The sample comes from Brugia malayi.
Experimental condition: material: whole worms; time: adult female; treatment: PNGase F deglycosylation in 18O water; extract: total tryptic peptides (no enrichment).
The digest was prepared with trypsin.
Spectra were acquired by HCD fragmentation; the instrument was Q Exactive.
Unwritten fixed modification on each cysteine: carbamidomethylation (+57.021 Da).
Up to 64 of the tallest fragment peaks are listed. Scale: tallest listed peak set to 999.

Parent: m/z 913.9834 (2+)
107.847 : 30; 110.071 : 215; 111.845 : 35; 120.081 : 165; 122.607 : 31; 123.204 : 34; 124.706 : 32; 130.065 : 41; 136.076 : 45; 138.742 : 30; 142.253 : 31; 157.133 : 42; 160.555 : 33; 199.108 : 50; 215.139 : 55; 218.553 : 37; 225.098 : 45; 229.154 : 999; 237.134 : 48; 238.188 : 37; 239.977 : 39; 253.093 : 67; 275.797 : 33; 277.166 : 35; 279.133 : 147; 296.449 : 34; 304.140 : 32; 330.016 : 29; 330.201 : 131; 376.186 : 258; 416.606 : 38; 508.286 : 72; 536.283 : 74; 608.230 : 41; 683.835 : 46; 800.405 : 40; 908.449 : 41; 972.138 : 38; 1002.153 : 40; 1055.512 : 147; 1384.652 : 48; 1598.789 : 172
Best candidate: AIVDHVSDAFLDTITPL 75%
Precursor neutral mass: 1825.952 Da
Peak annotations:
110.071: imm. H
120.081: imm. F
157.133: a2
199.108: internal TP
215.139: internal TI
225.098: internal DH-CO
229.154: y2
237.134: internal HV
253.093: internal DH
330.201: y3
376.186: internal FLD
508.286: a5
536.283: b5
683.835: b13-H2O^2
908.449: b9
1055.512: b10
1384.652: b13
1598.789: b15